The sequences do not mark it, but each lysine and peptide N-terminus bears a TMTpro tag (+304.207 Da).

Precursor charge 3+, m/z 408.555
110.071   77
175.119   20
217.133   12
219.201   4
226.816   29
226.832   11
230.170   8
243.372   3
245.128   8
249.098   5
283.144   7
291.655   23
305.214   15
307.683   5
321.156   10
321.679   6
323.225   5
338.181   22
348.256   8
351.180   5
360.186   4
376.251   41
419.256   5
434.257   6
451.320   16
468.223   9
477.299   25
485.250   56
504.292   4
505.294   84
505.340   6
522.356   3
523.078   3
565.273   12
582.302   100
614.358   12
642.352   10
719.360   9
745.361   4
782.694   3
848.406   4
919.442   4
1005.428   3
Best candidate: AEHPFYR
Posterior probability: 99%
Theoretical neutral mass: 1222.6419 Da; Intensity explained: 81%; Bond coverage: 6 of 6; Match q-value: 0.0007; Measured neutral mass: 1222.643 Da; Order not shown by the fragments: none
Assignments:
175.119 y_1
338.181 y_2
485.250 y_3
582.302 y_4
291.655 y_4^2
719.360 y_5
360.186 y_5^2
848.406 y_6
376.251 b_1
505.294 b_2
642.352 b_3
321.679 b_3^2
321.156 y_2-NH3
468.223 y_3-NH3
565.273 y_4-NH3
283.144 y_4-NH3^2
348.256 a_1
477.299 a_2
614.358 a_3
217.133 internal-PF-CO
245.128 internal-PF
110.071 H immonium
305.214 intact tag

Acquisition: The digesting enzyme was trypsin. The data come from Orbitrap Fusion Lumos.